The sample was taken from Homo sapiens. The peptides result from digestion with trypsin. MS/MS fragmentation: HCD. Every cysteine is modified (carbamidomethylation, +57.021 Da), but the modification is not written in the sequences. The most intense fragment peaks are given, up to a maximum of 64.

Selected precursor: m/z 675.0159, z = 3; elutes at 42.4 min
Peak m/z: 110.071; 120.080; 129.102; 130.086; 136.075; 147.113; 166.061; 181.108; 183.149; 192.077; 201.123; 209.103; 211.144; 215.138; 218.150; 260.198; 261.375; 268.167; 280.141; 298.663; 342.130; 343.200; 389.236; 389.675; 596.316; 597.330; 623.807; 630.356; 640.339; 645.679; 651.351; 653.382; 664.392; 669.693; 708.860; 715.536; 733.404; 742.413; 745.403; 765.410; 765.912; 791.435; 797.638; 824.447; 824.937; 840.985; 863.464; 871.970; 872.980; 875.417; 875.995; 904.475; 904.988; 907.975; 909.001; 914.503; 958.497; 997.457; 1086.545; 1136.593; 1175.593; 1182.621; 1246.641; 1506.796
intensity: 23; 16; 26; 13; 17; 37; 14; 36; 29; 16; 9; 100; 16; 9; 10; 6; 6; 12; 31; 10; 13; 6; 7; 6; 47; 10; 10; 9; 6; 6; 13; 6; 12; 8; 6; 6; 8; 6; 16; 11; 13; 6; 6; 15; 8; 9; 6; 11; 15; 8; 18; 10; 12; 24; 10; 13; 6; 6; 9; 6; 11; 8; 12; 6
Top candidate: AHATLLGLANM(ox)ETRYFAK
Probability correct: 90%
Mods: oxidation on M11 | Formula: C90H143N25O26S | Theoretical neutral mass: 2022.0357 Da | Intensity explained: 41% | Cleavages seen: 6 of 17 | Protein: Nuclear pore complex protein Nup133 (NUP133, Q8WUM0) | Species: Homo sapiens | Neutral mass: 2022.026 Da
Matched peaks: immonium H = 110.071, immonium F = 120.080, y1-H2O = 129.102, y1-NH3 = 130.086, immonium Y = 136.075, y1 = 147.113, a2 = 181.108, y2-NH3 = 201.123, b2 = 209.103, y2 = 218.150, b3 = 280.141, b8²⁺ = 389.236, y10²⁺ = 623.807, y12²⁺ = 708.860, y15-H2O²⁺ = 863.464, y16²⁺ = 907.975